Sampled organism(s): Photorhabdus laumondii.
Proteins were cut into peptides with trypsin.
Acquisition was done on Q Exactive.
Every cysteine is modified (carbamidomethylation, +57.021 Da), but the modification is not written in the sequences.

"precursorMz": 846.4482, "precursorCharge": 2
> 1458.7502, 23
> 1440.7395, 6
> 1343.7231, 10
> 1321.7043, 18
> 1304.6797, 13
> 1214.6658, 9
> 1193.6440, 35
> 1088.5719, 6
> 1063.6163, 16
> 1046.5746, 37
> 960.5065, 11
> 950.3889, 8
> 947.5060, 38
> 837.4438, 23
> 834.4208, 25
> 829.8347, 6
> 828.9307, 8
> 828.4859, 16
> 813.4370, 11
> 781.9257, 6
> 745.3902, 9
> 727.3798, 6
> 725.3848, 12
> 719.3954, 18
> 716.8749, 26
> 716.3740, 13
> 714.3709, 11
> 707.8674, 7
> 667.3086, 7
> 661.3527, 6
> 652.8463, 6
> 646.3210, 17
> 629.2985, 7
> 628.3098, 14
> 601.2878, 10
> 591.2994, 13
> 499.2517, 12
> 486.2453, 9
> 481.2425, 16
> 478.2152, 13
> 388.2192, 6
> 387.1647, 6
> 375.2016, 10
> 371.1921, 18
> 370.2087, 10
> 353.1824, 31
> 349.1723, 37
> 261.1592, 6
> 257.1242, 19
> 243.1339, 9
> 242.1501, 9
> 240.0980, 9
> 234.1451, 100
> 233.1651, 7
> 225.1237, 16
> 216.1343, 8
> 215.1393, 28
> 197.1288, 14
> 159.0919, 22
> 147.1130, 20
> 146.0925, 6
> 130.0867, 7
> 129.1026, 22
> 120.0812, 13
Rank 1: ELQQFVIDKLEN(+0.98)SK (very strong)
Mods: deamidation on N12
Chemical formula: C75H122N18O26
Theoretical neutral mass: 1690.8778 Da
Share of listed intensity explained: 79%
Taxon: Photorhabdus laumondii
Peak identities: 120.0812: imm. F, 129.1026: y1-18, 130.0867: y1-17, 147.1130: y1, 215.1393: a2, 216.1343: y2-18, 225.1237: b2-18, 234.1451: y2, 242.1501: int. LQ, 243.1339: b2, 257.1242: int. QQ, 349.1723: y3, 353.1824: b3-18, 370.2087: int. LQQ, 371.1921: b3, 375.2016: int. QFV, 478.2152: y4, 481.2425: b4-18, 499.2517: b4, 591.2994: y5, 628.3098: b5-18, 629.2985: b5-17, 646.3210: b5, 652.8463: y11-17^2+, 661.3527: y11^2+, 716.3740: y12-18^2+, 716.8749: y12-17^2+, 719.3954: y6, 725.3848: y12^2+, 727.3798: b6-18, 745.3902: b6, 781.9257: y13^2+, 834.4208: y7, 837.4438: parent-18^2+, 947.5060: y8, 1046.5746: y9, 1193.6440: y10, 1304.6797: y11-17, 1321.7043: y11, 1343.7231: b11, 1440.7395: b12-18, 1458.7502: b12